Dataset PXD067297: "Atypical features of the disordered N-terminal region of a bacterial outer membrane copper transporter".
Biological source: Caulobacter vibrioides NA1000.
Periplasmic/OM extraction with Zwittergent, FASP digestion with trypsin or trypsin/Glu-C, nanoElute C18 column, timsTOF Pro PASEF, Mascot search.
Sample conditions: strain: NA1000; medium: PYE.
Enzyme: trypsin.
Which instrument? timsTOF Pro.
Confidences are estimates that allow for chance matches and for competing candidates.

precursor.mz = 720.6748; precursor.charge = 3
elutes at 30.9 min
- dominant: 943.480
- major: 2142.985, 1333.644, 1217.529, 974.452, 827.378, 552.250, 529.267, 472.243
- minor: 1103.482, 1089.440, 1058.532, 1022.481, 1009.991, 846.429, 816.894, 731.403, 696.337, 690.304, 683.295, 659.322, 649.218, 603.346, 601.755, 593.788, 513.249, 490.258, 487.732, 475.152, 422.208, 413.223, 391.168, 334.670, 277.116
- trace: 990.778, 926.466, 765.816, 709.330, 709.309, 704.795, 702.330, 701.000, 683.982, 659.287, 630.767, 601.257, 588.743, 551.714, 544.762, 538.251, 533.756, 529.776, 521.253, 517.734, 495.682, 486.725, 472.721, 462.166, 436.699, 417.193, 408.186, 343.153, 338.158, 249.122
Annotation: {"490.258": "y4+", "603.346": "y5+ +L", "731.403": "y6+ +Q", "846.429": "y7+ +D", "943.480": "y8+ +P", "472.243": "y8++", "529.267": "y9++ +N", "593.788": "y10++ +E", "1333.644": "y11+ +F", "816.894": "y14++ +PAM", "413.223": "b4+", "696.337": "b7+ +DPA", "827.378": "b8+ +M", "974.452": "b9+ +F", "487.732": "b9++", "1103.482": "b10+ +E", "552.250": "b10++", "1217.529": "b11+ +N", "926.466": "y8-NH3+", "249.122": "FE-CO internal", "277.116": "FE internal"}
Peptide candidates: {"AANRDPAMFENPDQLDVTR": "very strong, 99%"}
Elemental formula: C90H142N28O32S | Monoisotopic mass: 2159.0066 Da | Error: -1.8 ppm | Share of listed intensity explained: 62% | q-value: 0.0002 | Observed mass: 2159.003 Da | Order not shown by the fragments: A1-R4, P6-A7, D16-R19